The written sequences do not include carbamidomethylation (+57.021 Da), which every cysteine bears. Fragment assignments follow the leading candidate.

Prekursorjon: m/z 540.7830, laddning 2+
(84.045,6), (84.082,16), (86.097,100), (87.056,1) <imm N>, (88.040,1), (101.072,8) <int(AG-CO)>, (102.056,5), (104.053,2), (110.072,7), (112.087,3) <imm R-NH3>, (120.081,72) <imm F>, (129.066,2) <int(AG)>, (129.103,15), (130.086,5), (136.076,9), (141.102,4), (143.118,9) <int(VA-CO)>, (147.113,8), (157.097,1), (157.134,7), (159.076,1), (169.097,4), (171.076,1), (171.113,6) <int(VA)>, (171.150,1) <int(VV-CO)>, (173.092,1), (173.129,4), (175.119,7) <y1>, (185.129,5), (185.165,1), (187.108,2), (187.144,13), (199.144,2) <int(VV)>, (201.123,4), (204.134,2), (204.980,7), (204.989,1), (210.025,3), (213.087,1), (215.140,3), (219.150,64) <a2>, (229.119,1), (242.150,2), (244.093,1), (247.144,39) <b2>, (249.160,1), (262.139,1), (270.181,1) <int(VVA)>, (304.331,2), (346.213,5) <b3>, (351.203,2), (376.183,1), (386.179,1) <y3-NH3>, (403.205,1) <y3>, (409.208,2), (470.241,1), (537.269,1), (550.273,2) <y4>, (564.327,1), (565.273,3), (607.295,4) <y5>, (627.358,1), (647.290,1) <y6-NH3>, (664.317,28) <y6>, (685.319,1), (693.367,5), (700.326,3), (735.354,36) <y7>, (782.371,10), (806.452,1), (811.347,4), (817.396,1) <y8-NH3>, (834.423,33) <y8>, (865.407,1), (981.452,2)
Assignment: FVVAGGFNNR, probability 0.99
PTMs: none; Molecular formula: C49H73N15O13; Precursor error: +0.2 ppm; Bonds covered: 7 of 9; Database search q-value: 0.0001; Residues the ladder does not order: F1-V2

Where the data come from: Proteins were cut into peptides with trypsin. The instrument was Q Exactive.